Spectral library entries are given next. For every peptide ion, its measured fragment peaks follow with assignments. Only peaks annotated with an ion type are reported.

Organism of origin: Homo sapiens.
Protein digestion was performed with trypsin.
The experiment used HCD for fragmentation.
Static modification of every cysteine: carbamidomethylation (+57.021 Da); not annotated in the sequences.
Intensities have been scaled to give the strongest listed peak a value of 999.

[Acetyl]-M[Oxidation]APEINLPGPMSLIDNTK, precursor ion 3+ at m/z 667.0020
155.082	87	PG internal
162.059	64	a1
169.098	40	AP internal
190.054	999	b1
199.108	53	PE-CO internal
227.103	250	PE internal
228.134	77	IN internal
248.161	43	y2
261.091	225	b2
298.142	120	APE internal
340.187	215	PEI internal
362.204	108	y3
383.175	48	PGPM internal
411.225	65	APEI internal
454.231	396	PEIN internal
477.231	183	y4
487.186	92	b4
509.767	230	y9^2+
567.315	328	PEINL internal
586.804	465	y11^2+
590.316	280	y5
600.271	63	b5
650.316	42	b6-CH4SO
703.400	151	y6
763.401	63	b7-CH4SO
790.433	369	y7
827.397	205	b7
1018.525	193	y9
1075.547	234	y10
1172.600	744	y11
1399.724	43	y13
Confidence: 0.99

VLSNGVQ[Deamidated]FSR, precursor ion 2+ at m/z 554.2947
175.120	67	y1
185.166	830	a2
213.161	470	b2
409.221	86	y3
538.268	206	y4
694.359	233	y6
808.395	166	y7
878.407	59	y8-NH3
895.432	999	y8
Confidence: 0.99

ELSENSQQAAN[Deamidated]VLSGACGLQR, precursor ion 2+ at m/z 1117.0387
173.130	89	LS-CO internal
175.120	257	y1
199.073	98	SE-H2O internal
201.125	154	LS internal
202.083	54	NS internal
215.140	94	a2
216.100	70	SQ internal
217.084	116	SE internal
243.135	44	b2
244.094	57	EN internal
300.193	132	VLS internal
303.179	209	y2
312.160	91	b3-H2O
313.115	99	SEN-H2O internal
331.126	154	SEN internal
416.264	59	y3
418.160	46	SENS internal
459.207	54	b4
473.286	277	y4
555.248	69	b5-H2O
573.252	61	b5
633.317	397	y5
642.275	148	b6-H2O
643.267	72	b6-NH3
660.289	60	b6
704.357	131	y6
761.376	571	y7
770.336	86	b7-H2O
788.352	46	b7
831.385	48	y8-NH3
848.409	999	y8
898.396	96	b8-H2O
916.404	60	b8
961.494	769	y9
969.433	97	b9-H2O
987.444	58	b9
1058.480	47	b10
1060.566	281	y10
1175.591	404	y11
1246.628	437	y12
1317.667	364	y13
1428.711	67	y14-NH3
1445.727	150	y14
1660.814	65	y16
Confidence: 0.99

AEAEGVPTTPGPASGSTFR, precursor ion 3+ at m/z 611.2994
120.081	100	immonium F
155.081	168	PG internal
171.113	59	PT-CO internal
173.092	203	a2
175.119	104	y1
181.097	279	PT-H2O internal
187.072	48	EG internal
199.108	110	PT internal
201.087	450	b2
258.108	174	AEG internal
272.125	199	b3
282.145	368	PTT-H2O internal
300.156	114	PTT internal
357.178	122	AEGV internal
402.703	40	y8-H2O^2+
411.710	401	y8^2+
440.219	52	y9^2+
440.721	54	y9^2+ M+1
454.228	45	PTTPG internal
488.746	778	y10^2+
529.262	181	a6
530.265	223	y11-H2O^2+
539.265	225	y11^2+
557.256	296	b6
567.292	194	y5
638.321	270	y13^2+
654.320	424	b7
725.356	209	y7
822.413	367	y8
879.437	360	y9
958.468	37	y10-H2O
976.484	999	y10
1077.521	49	y11
1178.565	36	b13
1275.613	47	y13
Confidence: 0.99